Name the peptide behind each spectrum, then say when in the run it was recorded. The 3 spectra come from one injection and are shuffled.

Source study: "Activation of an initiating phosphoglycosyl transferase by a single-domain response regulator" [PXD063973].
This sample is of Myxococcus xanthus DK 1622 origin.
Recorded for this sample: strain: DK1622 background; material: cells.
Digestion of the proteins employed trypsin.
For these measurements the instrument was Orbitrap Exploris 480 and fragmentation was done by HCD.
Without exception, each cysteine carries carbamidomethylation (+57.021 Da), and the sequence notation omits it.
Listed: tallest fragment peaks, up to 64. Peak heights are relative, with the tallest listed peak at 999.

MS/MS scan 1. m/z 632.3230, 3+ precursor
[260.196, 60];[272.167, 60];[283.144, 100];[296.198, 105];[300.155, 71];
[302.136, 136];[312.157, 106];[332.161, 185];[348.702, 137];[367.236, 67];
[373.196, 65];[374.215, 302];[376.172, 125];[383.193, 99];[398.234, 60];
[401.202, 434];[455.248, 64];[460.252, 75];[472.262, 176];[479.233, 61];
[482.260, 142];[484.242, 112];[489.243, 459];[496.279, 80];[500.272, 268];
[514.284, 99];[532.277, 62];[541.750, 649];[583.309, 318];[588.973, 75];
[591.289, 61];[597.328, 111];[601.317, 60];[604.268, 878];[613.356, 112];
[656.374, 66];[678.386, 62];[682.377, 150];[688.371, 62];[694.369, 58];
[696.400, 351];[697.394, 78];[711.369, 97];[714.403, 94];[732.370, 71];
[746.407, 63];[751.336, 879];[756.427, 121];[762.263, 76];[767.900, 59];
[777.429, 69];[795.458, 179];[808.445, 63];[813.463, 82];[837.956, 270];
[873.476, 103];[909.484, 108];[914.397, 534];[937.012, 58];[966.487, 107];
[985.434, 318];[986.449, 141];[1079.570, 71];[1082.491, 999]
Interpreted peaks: 374.215 [y3], 489.243 [y4], 604.268 [y5], 751.336 [y6], 376.172 [y6²⁺], 914.397 [y7], 985.434 [y8], 1082.491 [y9], 541.750 [y9²⁺], 401.202 [b4], 500.272 [b5], 613.356 [b6], 714.403 [b7], 312.157 [b3-H2O], 383.193 [b4-H2O], 482.260 [b5-H2O], 795.458 [b8-H2O], 300.155 [int. EAV], 302.136 [int. TEA], 332.161 [int. PAY]
Best hit: VTEAVITVPAYFN[+0.9840]DAQR, 99%
Elution time: 30.7 minutes

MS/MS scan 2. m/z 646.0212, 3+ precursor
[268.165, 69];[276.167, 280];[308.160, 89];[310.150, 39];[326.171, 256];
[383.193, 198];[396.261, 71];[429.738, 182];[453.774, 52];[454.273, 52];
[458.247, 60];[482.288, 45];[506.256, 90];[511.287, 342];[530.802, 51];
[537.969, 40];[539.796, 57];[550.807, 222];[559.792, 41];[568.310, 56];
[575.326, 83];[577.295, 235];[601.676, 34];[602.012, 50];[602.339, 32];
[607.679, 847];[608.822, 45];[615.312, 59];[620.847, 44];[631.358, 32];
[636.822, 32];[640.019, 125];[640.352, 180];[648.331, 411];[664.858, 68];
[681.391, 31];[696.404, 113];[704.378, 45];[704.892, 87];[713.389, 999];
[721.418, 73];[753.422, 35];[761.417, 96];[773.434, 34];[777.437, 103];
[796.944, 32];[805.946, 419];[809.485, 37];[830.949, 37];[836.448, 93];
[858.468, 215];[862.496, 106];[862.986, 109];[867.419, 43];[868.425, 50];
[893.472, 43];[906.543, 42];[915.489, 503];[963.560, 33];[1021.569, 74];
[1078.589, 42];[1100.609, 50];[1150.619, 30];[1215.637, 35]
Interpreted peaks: 276.167 [y2], 506.256 [y4], 577.295 [y5], 648.331 [y6], 761.417 [y7], 858.468 [y8], 429.738 [y8²⁺], 915.489 [y9], 458.247 [y9²⁺], 1100.609 [y11], 550.807 [y11²⁺], 1215.637 [y12], 664.858 [y13²⁺], 713.389 [y14²⁺], 777.437 [y15²⁺], 805.946 [y16²⁺], 862.496 [y17²⁺], 575.326 [y17³⁺], 607.679 [y18³⁺], 326.171 [b3], 383.193 [b4], 511.287 [b5], 721.418 [b7], 836.448 [b8], 893.472 [b9], 1021.569 [b10], 1078.589 [b11], 539.796 [b11²⁺], 830.949 [b17²⁺], 704.378 [y14-H2O²⁺], 796.944 [y16-H2O²⁺], 308.160 [b3-H2O], 640.019 [precursor-H2O³⁺], 640.352 [precursor-NH3³⁺], 268.165 [int. PLG], 396.261 [int. PLGK], 568.310 [int. PLDGKG]
Best hit: DPLGKPLDGKGPIAATETR, 99%
Elution time: 22.1 minutes

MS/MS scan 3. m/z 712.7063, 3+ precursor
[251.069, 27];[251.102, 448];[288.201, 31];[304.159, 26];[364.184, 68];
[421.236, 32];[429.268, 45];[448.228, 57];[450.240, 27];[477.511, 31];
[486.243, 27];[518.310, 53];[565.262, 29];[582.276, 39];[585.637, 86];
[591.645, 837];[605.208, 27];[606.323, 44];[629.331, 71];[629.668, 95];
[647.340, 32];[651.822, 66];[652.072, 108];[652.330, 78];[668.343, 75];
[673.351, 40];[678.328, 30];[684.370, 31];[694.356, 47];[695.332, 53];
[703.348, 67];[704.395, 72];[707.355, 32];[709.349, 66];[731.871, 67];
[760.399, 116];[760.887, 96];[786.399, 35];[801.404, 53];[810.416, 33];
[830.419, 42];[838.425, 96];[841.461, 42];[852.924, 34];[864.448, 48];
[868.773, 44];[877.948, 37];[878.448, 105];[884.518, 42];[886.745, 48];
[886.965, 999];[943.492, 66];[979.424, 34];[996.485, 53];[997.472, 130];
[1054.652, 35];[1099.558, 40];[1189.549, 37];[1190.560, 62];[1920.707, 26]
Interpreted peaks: 288.201 [y2], 518.310 [y4], 704.395 [y6], 841.461 [y7], 421.236 [y7²⁺], 606.323 [y10²⁺], 731.871 [y12²⁺], 760.399 [y13²⁺], 838.425 [y15²⁺], 886.965 [y16²⁺], 591.645 [y16³⁺], 943.492 [y17²⁺], 629.331 [y17³⁺], 251.102 [b2], 364.184 [b3], 877.948 [y16-H2O²⁺], 878.448 [y16-NH3²⁺], 801.404 [b15-NH3²⁺], 448.228 [int. PGVGH], 629.668 [y17³⁺ 13C]
Best hit: SYIPGVGHNLQEHSVVMIR, 99%
Elution time: 23.8 minutes